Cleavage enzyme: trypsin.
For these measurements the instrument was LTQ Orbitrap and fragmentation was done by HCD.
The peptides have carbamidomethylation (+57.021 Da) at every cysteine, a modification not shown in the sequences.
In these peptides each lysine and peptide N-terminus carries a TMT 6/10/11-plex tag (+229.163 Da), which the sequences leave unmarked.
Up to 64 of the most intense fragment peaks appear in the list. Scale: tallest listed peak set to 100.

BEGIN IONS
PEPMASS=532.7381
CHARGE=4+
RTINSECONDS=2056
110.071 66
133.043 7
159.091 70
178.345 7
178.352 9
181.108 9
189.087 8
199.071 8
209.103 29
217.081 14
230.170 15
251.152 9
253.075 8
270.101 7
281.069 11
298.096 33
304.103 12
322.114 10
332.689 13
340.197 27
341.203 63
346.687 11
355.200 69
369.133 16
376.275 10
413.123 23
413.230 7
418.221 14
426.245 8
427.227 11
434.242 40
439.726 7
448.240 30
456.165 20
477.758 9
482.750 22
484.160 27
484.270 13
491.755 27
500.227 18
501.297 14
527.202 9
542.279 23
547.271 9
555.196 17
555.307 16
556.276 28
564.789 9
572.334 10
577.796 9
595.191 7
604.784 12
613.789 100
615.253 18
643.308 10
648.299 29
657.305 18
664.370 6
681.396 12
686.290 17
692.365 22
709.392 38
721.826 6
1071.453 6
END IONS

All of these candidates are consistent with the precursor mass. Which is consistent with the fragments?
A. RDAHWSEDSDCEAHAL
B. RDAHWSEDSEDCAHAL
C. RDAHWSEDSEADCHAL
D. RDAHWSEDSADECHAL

Option C: RDAHWSEDSEADCHAL. b and y ions with a match: 11 for A, 13 for B, 15 for C and 12 for D.

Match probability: 0.99
Peak annotations: y3 = 340.197, y4 = 500.227, y5 = 615.253, y6 = 686.290, b2 = 501.297, b2++ = 251.152, b3 = 572.334, b4 = 709.392, b4++ = 355.200, b5++ = 448.240, b6++ = 491.755, b7++ = 556.276, b8++ = 613.789, b9++ = 657.305, b10++ = 721.826, b2-NH3 = 484.270, b3-NH3 = 555.307, b4-NH3 = 692.365, b4-NH3++ = 346.687, b5-NH3++ = 439.726, b6-H2O++ = 482.750, b7-H2O++ = 547.271, b8-H2O++ = 604.784, b9-H2O++ = 648.299, a4 = 681.396, int. AH-CO = 181.108, int. SE-CO = 189.087, int. SE-H2O = 199.071, int. AH = 209.103, int. SE = 217.081, int. CH-CO = 270.101, int. CH = 298.096, int. CHA = 369.133, int. DCH = 413.123, int. ADCH = 484.160, immonium H = 110.071, immonium C(cam) = 133.043, immonium W = 159.091, whole tag = 230.170